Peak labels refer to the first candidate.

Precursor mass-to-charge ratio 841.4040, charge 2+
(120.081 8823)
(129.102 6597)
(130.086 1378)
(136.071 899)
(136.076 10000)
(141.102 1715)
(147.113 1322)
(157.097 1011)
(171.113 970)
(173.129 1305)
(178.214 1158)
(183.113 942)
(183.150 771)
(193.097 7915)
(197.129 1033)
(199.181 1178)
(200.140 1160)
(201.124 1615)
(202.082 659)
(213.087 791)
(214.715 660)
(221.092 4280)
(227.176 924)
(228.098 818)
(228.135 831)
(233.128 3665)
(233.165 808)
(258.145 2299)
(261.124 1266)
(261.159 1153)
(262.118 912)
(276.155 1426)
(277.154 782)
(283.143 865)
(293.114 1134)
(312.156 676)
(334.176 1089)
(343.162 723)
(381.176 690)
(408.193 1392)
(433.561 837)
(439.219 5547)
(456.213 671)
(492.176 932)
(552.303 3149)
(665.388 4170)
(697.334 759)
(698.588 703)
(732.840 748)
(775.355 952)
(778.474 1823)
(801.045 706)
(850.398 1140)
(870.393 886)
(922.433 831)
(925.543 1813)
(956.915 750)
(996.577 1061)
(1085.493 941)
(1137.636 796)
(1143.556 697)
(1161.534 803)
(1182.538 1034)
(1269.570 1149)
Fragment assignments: 129.10 y(1)-H2O, 130.09 y(1)-NH3, 136.08 immonium Y, 147.11 y(1), 171.11 b(1), 258.15 y(2)-H2O, 276.16 y(2), 439.22 y(3), 492.18 int. TNM[+15.9949]E, 552.30 y(4), 665.39 y(5)
Proposed sequence: [+42.0106]-KTNM[+15.9949]EEEPLLYEK
Match confidence: almost certain
Runners-up: none found
Mods: acetylation on the N-terminus and oxidation on M4; Chemical formula: C73H116N16O27S; Mass error: +1.1 ppm; Cleavages seen: 6 of 12; Stretches of unproven order: T2-P8

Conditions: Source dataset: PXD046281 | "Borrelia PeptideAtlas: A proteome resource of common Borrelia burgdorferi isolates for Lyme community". The material is from Borreliella burgdorferi. Sample conditions: run type: fraction series; strain: B31-5A4; extract: total proteome, high pH reversed-phase fractionation; fraction: fraction 10.